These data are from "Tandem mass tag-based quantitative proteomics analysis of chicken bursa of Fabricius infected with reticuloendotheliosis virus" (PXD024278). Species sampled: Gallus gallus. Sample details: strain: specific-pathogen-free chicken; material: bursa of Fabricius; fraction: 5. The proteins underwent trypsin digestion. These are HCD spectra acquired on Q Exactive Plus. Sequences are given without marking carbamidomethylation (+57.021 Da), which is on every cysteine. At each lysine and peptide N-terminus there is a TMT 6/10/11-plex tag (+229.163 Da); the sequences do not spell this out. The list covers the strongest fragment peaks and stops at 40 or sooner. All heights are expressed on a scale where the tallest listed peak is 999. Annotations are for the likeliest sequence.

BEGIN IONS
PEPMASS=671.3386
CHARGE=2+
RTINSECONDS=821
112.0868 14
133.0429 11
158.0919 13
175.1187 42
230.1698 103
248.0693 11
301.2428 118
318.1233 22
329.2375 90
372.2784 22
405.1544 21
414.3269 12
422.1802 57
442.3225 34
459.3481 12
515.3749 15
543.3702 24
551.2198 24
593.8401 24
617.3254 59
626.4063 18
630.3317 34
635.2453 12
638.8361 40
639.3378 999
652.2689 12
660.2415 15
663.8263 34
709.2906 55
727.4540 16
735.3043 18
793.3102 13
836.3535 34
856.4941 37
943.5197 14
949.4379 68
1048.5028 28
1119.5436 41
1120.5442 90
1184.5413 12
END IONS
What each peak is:
| m/z | ion |
|---|---|
| 175.1187 | y1 |
| 422.1802 | y3 |
| 551.2198 | y4 |
| 652.2689 | y5 |
| 329.2375 | b1 |
| 442.3225 | b2 |
| 543.3702 | b3 |
| 158.0919 | y1-NH3 |
| 318.1233 | y2-NH3 |
| 405.1544 | y3-NH3 |
| 635.2453 | y5-NH3 |
| 735.3043 | y6-CH4SO |
| 836.3535 | y7-CH4SO |
| 949.4379 | y8-CH4SO |
| 626.4063 | b4-CH4SO |
| 727.4540 | b5-CH4SO |
| 856.4941 | b6-CH4SO |
| 301.2428 | a1 |
| 414.3269 | a2 |
| 515.3749 | a3 |
| 639.3378 | precursor-CH4SO++ |
| 112.0868 | immonium R-NH3 |
| 133.0429 | immonium C(cam) |
| 230.1698 | cleaved tag |
Putative peptide: VLTM[Oxidation]TESCR (confidence 0.99)
Molecular formula: C51[13C]4H97N14[15N]O19S2
Share of listed intensity explained: 78%
Cleavages seen: 7 of 8
From protein: 26S proteasome non-ATPase regulatory subunit 1 (PSMD1, Q5F418)
Protein positions: 893-901
Observed mass: 1340.663 Da
Stretches of unproven order: S7-C8